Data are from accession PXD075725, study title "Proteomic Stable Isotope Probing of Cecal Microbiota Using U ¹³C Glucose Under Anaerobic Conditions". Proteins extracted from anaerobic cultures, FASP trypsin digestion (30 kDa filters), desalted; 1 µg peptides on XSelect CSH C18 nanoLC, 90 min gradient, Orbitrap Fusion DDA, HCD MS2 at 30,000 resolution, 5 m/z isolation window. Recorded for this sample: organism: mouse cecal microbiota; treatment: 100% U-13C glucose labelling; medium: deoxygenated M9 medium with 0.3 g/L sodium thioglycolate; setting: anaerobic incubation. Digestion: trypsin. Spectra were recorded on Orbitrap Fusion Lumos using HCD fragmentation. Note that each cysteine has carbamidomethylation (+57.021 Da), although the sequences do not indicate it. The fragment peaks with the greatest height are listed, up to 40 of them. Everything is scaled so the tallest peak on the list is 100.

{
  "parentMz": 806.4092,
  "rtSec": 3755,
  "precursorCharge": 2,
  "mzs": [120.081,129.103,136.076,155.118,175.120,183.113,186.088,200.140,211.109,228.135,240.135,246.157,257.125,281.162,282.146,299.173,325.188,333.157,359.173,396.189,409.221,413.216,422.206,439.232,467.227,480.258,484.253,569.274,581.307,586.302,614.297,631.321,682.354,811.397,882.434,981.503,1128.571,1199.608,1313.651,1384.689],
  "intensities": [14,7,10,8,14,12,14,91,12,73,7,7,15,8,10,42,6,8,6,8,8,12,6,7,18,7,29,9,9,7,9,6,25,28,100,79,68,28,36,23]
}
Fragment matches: 175.120: y1+ +R, 246.157: y2+ +A, 409.221: y3+ +Y, 480.258: y4+ +A, 581.307: y5+ +T, 682.354: y6+ +T, 811.397: y7+ +E, 882.434: y8+ +A, 981.503: y9+ +V, 1128.571: y10+ +F, 1199.608: y11+ +A, 1313.651: y12+ +N, 1384.689: y13+ +A, 228.135: b2+ +NL, 299.173: b3+ +A, 413.216: b4+ +N, 484.253: b5+ +A, 631.321: b6+ +F, 211.109: b2-NH3+, 281.162: b3-H2O+, 282.146: b3-NH3+, 396.189: b4-NH3+, 467.227: b5-NH3+, 614.297: b6-NH3+, 200.140: a2+, 186.088: internal AN, 257.125: internal ANA, 333.157: internal NAF, 120.081: Imm-F, 136.076: Imm-Y
Putative peptide: NLANAFVAETTAYAR
Confidence in the match: very high
Alternative assignments: none found
Mass error: -0.9 ppm; Explained intensity: 92%; Cleavages seen: 13 of 14; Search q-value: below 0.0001; Neutral mass: 1610.804 Da